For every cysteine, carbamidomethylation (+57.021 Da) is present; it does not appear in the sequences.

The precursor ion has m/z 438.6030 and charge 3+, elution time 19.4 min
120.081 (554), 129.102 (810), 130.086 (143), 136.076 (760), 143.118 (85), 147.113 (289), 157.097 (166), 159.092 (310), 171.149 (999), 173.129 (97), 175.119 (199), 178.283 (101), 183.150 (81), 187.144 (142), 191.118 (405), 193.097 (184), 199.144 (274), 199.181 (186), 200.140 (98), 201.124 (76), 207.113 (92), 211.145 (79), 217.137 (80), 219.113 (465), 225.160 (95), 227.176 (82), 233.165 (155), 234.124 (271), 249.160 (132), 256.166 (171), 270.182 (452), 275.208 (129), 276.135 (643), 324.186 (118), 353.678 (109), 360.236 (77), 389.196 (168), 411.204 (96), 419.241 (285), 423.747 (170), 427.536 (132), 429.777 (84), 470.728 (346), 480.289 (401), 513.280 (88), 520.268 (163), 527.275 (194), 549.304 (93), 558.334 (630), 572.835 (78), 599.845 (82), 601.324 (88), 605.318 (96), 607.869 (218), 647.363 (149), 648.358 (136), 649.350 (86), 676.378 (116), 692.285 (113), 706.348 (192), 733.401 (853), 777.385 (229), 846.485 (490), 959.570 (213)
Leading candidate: VVGVLLGSWQKK [very high, 99%]
Molecular formula: C62H104N16O15
Calculated mass: 1312.7867 Da
Backbone bonds with an ion: 9 of 11
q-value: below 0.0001
Measured neutral mass: 1312.787 Da
Fragment assignments:
147.113  y1
275.208  y2
676.378  y5
733.401  y6
846.485  y7
423.747  y7^2+
959.570  y8
480.289  y8^2+
558.334  y10^2+
607.869  y11^2+
199.144  b2
256.166  b3
129.102  y1-18
130.086  y1-17
171.149  a2
270.182  int(GVL)
159.092  imm W

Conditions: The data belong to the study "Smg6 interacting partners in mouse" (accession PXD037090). Sample from Mus musculus. Experimental condition: material: chromatoid body from testis; genotype: Smg6 germ-cell conditional knockout (Ngn3-Cre); extract: DDX4 immunoprecipitation (chromatoid body isolation). Digestion of the proteins employed trypsin. Mass spectrometer LTQ Orbitrap Elite, fragmentation HCD.